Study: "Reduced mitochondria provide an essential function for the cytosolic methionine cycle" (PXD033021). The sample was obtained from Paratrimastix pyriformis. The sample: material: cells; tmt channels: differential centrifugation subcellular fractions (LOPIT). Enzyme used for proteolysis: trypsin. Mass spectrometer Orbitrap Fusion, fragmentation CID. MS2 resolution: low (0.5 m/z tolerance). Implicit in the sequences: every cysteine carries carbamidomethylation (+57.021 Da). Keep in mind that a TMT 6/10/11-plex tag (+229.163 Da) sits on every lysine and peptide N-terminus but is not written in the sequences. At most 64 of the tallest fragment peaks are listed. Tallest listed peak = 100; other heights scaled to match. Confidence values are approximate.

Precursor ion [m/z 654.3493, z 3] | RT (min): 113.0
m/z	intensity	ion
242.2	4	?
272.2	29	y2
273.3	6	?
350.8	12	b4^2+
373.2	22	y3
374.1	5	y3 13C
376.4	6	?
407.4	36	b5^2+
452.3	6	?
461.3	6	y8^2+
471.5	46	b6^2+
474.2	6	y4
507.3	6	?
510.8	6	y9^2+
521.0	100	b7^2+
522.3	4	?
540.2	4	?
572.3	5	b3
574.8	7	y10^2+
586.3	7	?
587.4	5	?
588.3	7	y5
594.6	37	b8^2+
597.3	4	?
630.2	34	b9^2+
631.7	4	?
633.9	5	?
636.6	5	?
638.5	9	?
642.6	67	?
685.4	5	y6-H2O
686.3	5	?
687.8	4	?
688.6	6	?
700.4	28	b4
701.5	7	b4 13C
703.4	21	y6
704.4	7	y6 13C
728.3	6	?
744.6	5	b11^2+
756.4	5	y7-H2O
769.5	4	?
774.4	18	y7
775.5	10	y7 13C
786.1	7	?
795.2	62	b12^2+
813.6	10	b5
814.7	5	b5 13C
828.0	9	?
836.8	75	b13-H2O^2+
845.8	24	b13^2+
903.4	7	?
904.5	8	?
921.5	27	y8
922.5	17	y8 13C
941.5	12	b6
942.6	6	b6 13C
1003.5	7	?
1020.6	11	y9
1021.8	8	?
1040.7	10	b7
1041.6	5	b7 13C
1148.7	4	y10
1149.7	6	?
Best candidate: DINQLQVFADNTTPR 0.99
Modified residues: only the fixed ones
Elemental formula: C82[13C]4H138N23[15N]O28
Mass error: +2.2 ppm
Bond coverage: 11 of 14
Observed mass: 1960.026 Da
Order taken from the database: D1-N3, P14-R15